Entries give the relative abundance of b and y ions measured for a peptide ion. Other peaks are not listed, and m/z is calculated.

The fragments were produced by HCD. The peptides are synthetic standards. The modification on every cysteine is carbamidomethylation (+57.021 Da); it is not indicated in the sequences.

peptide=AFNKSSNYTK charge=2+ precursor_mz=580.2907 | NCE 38
<peaks>
147.113=76 <y(1)>
219.113=40 <b(2)>
248.160=48 <y(2)>
411.224=14 <y(3)>
471.238=17 <y(8)^2>
525.267=14 <y(4)>
544.772=14 <y(9)^2>
612.299=23 <y(5)>
699.331=100 <y(6)>
827.426=49 <y(7)>
941.469=34 <y(8)>
</peaks>

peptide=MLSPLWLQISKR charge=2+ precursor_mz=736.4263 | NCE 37
<peaks>
175.119=75 <y(1)>
245.132=24 <b(2)>
332.164=14 <b(3)>
390.246=13 <y(3)>
465.780=11 <y(7)^2>
503.330=20 <y(4)>
570.848=15 <y(9)^2>
614.364=22 <y(10)^2>
631.389=50 <y(5)>
744.473=83 <y(6)>
930.552=100 <y(7)>
1043.636=32 <y(8)>
1140.689=60 <y(9)>
1227.721=50 <y(10)>
</peaks>

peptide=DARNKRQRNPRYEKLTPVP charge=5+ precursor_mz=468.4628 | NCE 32
<peaks>
116.071=100 <y(1)>
187.071=1 <b(2)>
215.139=1 <y(2)>
342.529=1 <b(8)^3>
371.209=2 <b(6)^2>
380.543=2 <b(9)^3>
413.239=1 <y(4)>
435.239=1 <b(7)^2>
457.215=1 <b(4)>
473.766=1 <y(8)^2>
513.289=2 <b(8)^2>
519.282=1 <b(12)^3>
562.296=4 <b(13)^3>
570.311=1 <b(9)^2>
600.343=1 <y(10)^2>
604.994=3 <b(14)^3>
628.031=3 <y(15)^3>
642.689=4 <b(15)^3>
666.045=2 <y(16)^3>
676.372=5 <b(16)^3>
</peaks>

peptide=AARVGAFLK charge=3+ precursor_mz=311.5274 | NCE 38
<peaks>
143.081=7 <b(2)>
147.113=87 <y(1)>
150.095=5 <b(3)^2>
204.136=19 <y(3)^2>
260.197=29 <y(2)>
299.183=33 <b(3)>
407.265=6 <y(3)>
455.272=100 <b(5)>
526.310=9 <b(6)>
</peaks>

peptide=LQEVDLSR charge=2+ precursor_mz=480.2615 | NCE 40
<peaks>
175.119=100 <y(1)>
242.150=30 <b(2)>
295.169=7 <y(5)^2>
371.193=8 <b(3)>
375.235=53 <y(3)>
490.262=33 <y(4)>
589.330=26 <y(5)>
718.373=65 <y(6)>
846.432=8 <y(7)>
</peaks>

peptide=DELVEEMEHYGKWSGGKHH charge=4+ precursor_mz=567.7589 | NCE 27
<peaks>
156.077=72 <y(1)>
245.077=72 <b(2)>
293.136=5 <y(2)>
358.161=23 <b(3)>
404.696=7 <y(7)^2>
457.229=8 <b(4)>
535.274=9 <y(5)>
578.786=9 <y(10)^2>
604.602=54 <y(15)^3>
622.306=6 <y(6)>
637.625=100 <y(16)^3>
675.320=77 <y(17)^3>
711.837=8 <y(12)^2>
777.357=5 <y(13)^2>
841.878=14 <y(14)^2>
906.400=25 <y(15)^2>
</peaks>

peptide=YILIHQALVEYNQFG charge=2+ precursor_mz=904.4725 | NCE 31
<peaks>
223.108=40 <y(2)>
277.155=55 <b(2)>
351.166=14 <y(3)>
390.239=46 <b(3)>
420.242=5 <b(7)^2>
465.209=9 <y(4)>
476.784=6 <b(8)^2>
503.323=9 <b(4)>
526.319=8 <b(9)^2>
590.840=10 <b(10)^2>
640.382=39 <b(5)>
729.393=3 <b(12)^2>
768.440=48 <b(6)>
793.422=17 <b(13)^2>
839.477=100 <b(7)>
866.956=4 <b(14)^2>
952.561=94 <b(8)>
1051.630=84 <b(9)>
1180.672=80 <b(10)>
1343.736=23 <b(11)>
1457.779=14 <b(12)>
1585.837=5 <b(13)>
</peaks>

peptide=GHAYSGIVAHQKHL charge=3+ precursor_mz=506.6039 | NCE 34
<peaks>
132.102=4 <y(1)>
195.088=100 <b(2)>
266.125=42 <b(3)>
269.161=40 <y(2)>
287.124=1 <b(6)^2>
331.690=12 <y(5)^2>
343.666=1 <b(7)^2>
367.209=9 <y(6)^2>
397.256=9 <y(3)>
416.743=10 <y(7)^2>
429.188=5 <b(4)>
473.285=2 <y(8)^2>
497.249=3 <b(10)^2>
501.796=5 <y(9)^2>
516.220=5 <b(5)>
525.314=10 <y(4)>
545.312=11 <y(10)^2>
561.278=3 <b(11)^2>
573.242=26 <b(6)>
625.325=2 <b(12)^2>
626.844=8 <y(11)^2>
662.362=33 <y(12)^2>
662.373=33 <y(5)>
686.326=28 <b(7)>
733.410=21 <y(6)>
785.394=6 <b(8)>
832.479=14 <y(7)>
856.431=5 <b(9)>
945.563=1 <y(8)>
1002.584=3 <y(9)>
1089.616=6 <y(10)>
</peaks>

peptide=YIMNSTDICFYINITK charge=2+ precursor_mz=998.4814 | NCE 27
<peaks>
147.113=16 <y(1)>
248.160=26 <y(2)>
277.155=94 <b(2)>
475.287=70 <y(4)>
751.435=34 <y(6)>
898.503=31 <y(7)>
1058.534=100 <y(8)>
1171.618=35 <y(9)>
1286.645=35 <y(10)>
1387.693=33 <y(11)>
1474.725=36 <y(12)>
1588.768=36 <y(13)>
1719.808=22 <y(14)>
</peaks>